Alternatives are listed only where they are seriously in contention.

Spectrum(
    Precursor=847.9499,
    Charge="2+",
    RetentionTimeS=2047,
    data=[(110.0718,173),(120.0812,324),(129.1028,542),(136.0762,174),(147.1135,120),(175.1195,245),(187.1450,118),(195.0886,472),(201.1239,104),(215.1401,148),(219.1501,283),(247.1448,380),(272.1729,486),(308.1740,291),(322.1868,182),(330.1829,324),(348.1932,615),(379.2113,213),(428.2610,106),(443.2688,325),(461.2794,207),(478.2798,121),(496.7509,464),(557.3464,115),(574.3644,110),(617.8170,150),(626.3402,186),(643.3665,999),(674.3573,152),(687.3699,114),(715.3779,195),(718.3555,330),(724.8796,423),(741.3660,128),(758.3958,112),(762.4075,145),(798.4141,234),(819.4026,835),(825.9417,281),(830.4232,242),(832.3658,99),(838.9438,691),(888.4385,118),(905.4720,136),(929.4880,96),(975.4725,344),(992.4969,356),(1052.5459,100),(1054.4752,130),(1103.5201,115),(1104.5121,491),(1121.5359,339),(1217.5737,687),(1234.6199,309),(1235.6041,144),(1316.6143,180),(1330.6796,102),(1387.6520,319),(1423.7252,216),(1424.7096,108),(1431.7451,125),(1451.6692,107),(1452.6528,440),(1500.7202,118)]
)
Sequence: VFTILESFDNTRPR (high)
Mods: none
Formula: C76H119N21O23
Error: +3.8 ppm
Intensity explained: 58%
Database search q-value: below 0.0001
Organism: Nitratidesulfovibrio vulgaris
Order not shown by the fragments: N10-R12
Ion assignments: imm. F 120.0812 | y(1) 175.1195 | internal-TI-28 187.1450 | internal-TI 215.1401 | a(2) 219.1501 | b(2) 247.1448 | y(2) 272.1729 | b(3)-18 330.1829 | b(3) 348.1932 | b(4)-18 443.2688 | b(4) 461.2794 | y(8)^2 496.7509 | b(5) 574.3644 | y(10)^2 617.8170 | y(5)-17 626.3402 | y(5) 643.3665 | y(11)^2 674.3573 | y(12)^2 724.8796 | y(6)-17 741.3660 | y(6) 758.3958 | y(13)^2 798.4141 | precursor-18^2 838.9438 | y(7)-17 888.4385 | y(7) 905.4720 | y(8)-17 975.4725 | y(8) 992.4969 | b(9) 1052.5459 | y(9)-18 1103.5201 | y(9)-17 1104.5121 | y(9) 1121.5359 | y(10) 1234.6199 | y(11)-17 1330.6796 | b(12) 1423.7252 | y(12)-17 1431.7451

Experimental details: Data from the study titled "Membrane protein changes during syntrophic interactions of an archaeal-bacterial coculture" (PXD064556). Organisms in this study: Nitratidesulfovibrio vulgaris str. Hildenborough and Methanococcus maripaludis S2. Conditions of this sample: material: whole cells; medium: CCMA medium, anaerobic, 37 °C; time: stationary phase. Protein digestion was performed with trypsin. MS instrument: Orbitrap Exploris 480 | fragmentation: HCD.